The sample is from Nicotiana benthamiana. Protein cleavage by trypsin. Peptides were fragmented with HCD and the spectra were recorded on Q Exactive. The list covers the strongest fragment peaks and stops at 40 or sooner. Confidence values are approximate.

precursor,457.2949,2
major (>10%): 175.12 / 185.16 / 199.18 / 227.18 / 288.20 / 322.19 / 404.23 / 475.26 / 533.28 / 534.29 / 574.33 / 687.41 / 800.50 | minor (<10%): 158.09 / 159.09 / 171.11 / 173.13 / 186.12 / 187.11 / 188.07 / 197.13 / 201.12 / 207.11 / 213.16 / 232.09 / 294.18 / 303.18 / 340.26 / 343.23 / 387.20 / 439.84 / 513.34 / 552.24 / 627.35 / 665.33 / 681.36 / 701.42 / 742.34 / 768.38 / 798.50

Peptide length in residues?
It has 9 residues.

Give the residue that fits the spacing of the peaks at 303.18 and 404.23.
With a residue mass of 101.05, threonine (T) matches the gap of 101.05.

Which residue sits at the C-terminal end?
R = arginine.

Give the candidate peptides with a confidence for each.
{"ILIVATGAR": "99%"}

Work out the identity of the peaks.
y1-NH3 158.09 | int VA 171.11 | y1 175.12 | int IV-CO 185.16 | a2 199.18 | int IV 213.16 | b2 227.18 | y3 303.18 | b3 340.26 | y4-NH3 387.20 | y4 404.23 | y5 475.26 | y6 574.33 | y7 687.41 | y8 800.50